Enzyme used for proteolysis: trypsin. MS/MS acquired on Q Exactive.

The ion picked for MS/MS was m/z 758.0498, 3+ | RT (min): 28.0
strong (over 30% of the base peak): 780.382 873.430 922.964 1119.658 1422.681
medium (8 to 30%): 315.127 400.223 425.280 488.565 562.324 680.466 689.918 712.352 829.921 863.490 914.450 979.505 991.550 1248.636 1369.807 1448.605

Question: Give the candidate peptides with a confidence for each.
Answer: AGADIVSVHC(pam)EQQSTIHLHR
How sure: fairly confident, 85%

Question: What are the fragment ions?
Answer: 562.324 -> y4, 863.490 -> y7, 991.550 -> y8, 1248.636 -> y10, 1422.681 -> y11, 780.382 -> y12++, 829.921 -> y13++, 873.430 -> y14++, 922.964 -> y15++, 979.505 -> y16++, 315.127 -> b4, 914.450 -> y15-NH3++

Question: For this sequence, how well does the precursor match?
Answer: Calculated m/z: 758.0466; error: +4.3 ppm.

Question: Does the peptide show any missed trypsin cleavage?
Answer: The peptide contains none.